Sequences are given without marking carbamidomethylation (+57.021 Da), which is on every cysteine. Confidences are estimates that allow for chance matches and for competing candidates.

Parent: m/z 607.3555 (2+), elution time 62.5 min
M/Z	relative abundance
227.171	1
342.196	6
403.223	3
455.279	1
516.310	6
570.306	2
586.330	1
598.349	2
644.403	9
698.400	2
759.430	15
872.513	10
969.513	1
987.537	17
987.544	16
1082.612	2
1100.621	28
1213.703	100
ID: ILDLDKLLDR, 0.99
PTMs: none
Chemical formula: C54H96N14O17
Monoisotopic mass: 1212.7078 Da
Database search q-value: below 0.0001
Residues whose order the peaks leave open: L8-R10
Assignments:
227.171  b2
342.196  b3
403.223  y3
455.279  b4
516.310  y4
570.306  b5
598.349  precursor-H2O(2+)
644.403  y5
698.400  b6
759.430  y6
872.513  y7
969.513  y8-H2O
987.544  y8
1082.612  y9-H2O
1100.621  y9
1213.703  precursor

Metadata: Digestion enzyme: trypsin.